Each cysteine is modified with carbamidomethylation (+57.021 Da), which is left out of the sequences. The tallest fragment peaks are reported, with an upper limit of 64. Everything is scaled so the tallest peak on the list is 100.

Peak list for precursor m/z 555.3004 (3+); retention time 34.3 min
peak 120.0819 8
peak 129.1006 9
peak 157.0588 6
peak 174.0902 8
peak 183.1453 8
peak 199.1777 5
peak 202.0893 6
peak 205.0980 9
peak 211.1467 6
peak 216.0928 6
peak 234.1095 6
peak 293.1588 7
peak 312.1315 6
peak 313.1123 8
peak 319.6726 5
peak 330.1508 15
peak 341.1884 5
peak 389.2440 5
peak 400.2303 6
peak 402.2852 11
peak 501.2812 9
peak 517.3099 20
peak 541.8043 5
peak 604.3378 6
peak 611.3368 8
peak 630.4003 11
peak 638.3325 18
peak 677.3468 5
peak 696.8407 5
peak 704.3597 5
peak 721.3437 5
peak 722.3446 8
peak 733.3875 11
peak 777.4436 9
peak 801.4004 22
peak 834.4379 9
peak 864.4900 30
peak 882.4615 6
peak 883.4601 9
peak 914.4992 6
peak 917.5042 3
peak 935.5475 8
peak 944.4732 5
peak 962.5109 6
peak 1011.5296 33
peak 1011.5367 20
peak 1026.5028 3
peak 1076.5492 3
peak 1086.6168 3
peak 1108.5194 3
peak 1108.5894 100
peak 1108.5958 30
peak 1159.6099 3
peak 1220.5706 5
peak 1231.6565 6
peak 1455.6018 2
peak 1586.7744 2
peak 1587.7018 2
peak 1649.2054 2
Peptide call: NSQIIPPIYHTQPR
Estimated confidence: 99%
Monoisotopic mass: 1662.8842 Da
Error: -2.9 ppm
Bonds covered: 7 of 13
Residues whose order the peaks leave open: N1-I4, P7-I8, Q12-R14
Labelled peaks: 400.2303 y3+, 501.2812 y4+, 638.3325 y5+, 319.6726 y5++, 801.4004 y6+, 1011.5367 y8+, 1108.5894 y9+, 611.3368 y10++, 312.1315 b3-H2O+, 313.1123 b3-NH3+, 733.3875 b7-NH3+, 174.0902 a2+

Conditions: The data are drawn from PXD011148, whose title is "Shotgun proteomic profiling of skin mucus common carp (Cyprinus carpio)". The biological source of the sample is Cyprinus carpio. Sample details: material: skin mucus; treatment: non-exposed control; group: non-exposed control. Proteins were proteolysed with trypsin. The mass spectrometer was TripleTOF 5600.